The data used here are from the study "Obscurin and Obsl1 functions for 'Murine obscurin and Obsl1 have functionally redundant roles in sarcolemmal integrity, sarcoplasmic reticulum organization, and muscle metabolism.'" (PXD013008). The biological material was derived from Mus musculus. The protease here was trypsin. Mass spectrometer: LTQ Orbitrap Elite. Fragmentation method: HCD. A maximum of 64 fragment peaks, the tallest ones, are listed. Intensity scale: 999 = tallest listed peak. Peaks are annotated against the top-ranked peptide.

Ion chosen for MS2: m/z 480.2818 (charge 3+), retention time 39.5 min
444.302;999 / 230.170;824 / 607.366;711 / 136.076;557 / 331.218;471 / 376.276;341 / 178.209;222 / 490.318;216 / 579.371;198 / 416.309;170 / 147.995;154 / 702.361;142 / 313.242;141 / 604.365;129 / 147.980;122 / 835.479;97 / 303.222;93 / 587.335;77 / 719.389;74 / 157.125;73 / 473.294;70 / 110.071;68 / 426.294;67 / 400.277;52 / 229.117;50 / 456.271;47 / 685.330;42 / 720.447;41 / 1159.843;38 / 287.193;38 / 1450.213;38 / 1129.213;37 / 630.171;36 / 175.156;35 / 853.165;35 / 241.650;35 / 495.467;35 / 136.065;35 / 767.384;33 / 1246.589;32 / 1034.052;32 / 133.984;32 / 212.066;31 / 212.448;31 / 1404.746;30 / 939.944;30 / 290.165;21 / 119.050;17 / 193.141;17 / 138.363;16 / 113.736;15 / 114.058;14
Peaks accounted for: imm. Y at 136.076 | internal LD at 229.117 | tag ion at 230.170 | a1 at 303.222 | b1 at 331.218 | y1 at 376.276 | a2 at 416.309 | b2-H2O at 426.294 | b2 at 444.302 | y2-NH3 at 473.294 | y2 at 490.318 | a3 at 579.371 | y3-NH3 at 587.335 | y3 at 604.365 | b3 at 607.366 | y4-NH3 at 702.361 | y4 at 719.389 | b4 at 720.447 | b5 at 835.479
Proposed peptides:
* [TMT6plex]-TLYLDNNK[TMT6plex]: 0.99
Modified residues: a TMT 6/10/11-plex tag on the N-terminus and a TMT 6/10/11-plex tag on K8
Calculated mass: 1437.8233 Da
Share of listed intensity explained: 77%
Cleavages seen: 7 of 7
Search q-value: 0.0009
Neutral mass: 1437.824 Da
Cleavage: one end was not made by the enzyme
Residues the ladder does not order: none